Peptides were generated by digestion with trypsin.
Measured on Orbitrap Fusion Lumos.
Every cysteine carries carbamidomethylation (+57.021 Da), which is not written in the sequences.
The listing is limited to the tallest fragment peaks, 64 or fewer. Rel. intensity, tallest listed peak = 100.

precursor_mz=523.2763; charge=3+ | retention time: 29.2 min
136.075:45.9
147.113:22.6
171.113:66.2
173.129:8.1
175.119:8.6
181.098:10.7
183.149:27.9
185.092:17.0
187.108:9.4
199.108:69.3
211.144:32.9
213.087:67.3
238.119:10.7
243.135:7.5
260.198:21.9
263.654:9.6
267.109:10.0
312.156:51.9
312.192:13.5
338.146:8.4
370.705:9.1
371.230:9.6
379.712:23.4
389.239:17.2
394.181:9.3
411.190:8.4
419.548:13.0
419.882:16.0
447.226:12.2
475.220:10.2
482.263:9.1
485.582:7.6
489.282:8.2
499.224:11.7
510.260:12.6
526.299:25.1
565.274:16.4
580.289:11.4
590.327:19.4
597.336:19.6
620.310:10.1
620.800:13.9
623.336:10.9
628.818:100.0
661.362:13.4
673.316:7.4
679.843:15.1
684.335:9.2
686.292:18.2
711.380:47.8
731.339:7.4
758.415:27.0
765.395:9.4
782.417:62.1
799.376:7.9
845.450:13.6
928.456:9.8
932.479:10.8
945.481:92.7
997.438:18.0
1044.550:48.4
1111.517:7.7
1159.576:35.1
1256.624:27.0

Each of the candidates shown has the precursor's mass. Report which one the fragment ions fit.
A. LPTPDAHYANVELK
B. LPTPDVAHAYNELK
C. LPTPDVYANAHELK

Answer: C

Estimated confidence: very strong
What each peak is:
- 136.075: Y immonium
- 147.113: y1
- 171.113: internal PT-CO
- 181.098: internal PT-H2O
- 183.149: a2
- 185.092: internal PD-CO
- 199.108: internal PT
- 211.144: b2
- 213.087: internal PD
- 243.135: internal EL
- 260.198: y2
- 263.654: y4++
- 267.109: internal HE
- 312.156: internal PDV
- 312.192: b3
- 338.146: internal AHE
- 371.230: y3-H2O
- 389.239: y3
- 394.181: internal ANAH
- 411.190: internal PTPD
- 419.548: y11+++
- 419.882: y11+++ 13C
- 475.220: internal PDVY
- 485.582: y13+++
- 510.260: internal PTPDV
- 526.299: y4
- 580.289: y10++
- 597.336: y5
- 620.310: y11-NH3++
- 623.336: b6
- 628.818: y11++
- 673.316: internal PTPDVY
- 711.380: y6
- 765.395: y7-NH3
- 782.417: y7
- 928.456: y8-NH3
- 945.481: y8
- 1044.550: y9
- 1159.576: y10
- 1256.624: y11
Likely also present: LSSPATLNSR (2+, m/z 523.29): y1 175.119, y4 489.282, y5 590.327, y6 661.362, y7 758.415, y8 845.450, y9 932.479